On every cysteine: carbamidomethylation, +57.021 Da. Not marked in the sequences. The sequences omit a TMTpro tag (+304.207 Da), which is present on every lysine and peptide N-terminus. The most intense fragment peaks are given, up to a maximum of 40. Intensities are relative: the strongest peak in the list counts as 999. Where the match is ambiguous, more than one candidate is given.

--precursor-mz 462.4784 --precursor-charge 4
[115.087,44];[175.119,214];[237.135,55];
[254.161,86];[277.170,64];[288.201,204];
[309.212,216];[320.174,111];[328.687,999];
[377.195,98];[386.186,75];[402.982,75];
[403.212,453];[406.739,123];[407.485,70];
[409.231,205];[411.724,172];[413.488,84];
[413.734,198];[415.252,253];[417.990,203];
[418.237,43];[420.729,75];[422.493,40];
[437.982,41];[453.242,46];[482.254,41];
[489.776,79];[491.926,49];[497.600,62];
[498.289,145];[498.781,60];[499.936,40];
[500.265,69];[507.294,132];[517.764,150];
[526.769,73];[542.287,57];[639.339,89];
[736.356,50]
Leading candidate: RRET(ph)PS(ph)PRPMR
Probability: 0.99
Modified residues: phosphorylation on T4 and phosphorylation on S6 | Theoretical neutral mass: 1845.8759 Da | Share of listed intensity explained: 53% | Cleavages seen: 4 of 10 | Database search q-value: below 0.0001 | Source protein: Serine/arginine repetitive matrix protein 2 (SRRM2, Q9UQ35) | Species: Homo sapiens | Measured neutral mass: 1845.884 Da
Marked peaks:
- 328.687: y5²⁺
- 403.212: y3
- 415.252: b4-H3PO4²⁺
- 309.212: b2²⁺
- 175.119: y1
- 411.724: y7-H3PO4²⁺
- 320.174: y5-NH3²⁺
- 639.339: y5-NH3
- 254.161: internal PR
- 386.186: y3-NH3
- 542.287: y4-NH3
- 437.982: precursor-H3PO4⁴⁺
- 482.254: internal PRPM

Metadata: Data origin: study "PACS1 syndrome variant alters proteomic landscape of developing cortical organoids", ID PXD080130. Species sampled: Homo sapiens. Sample details: material: cortical organoids. The proteins had been digested by trypsin. Fragment spectra were generated by HCD and measured on Orbitrap Fusion Lumos.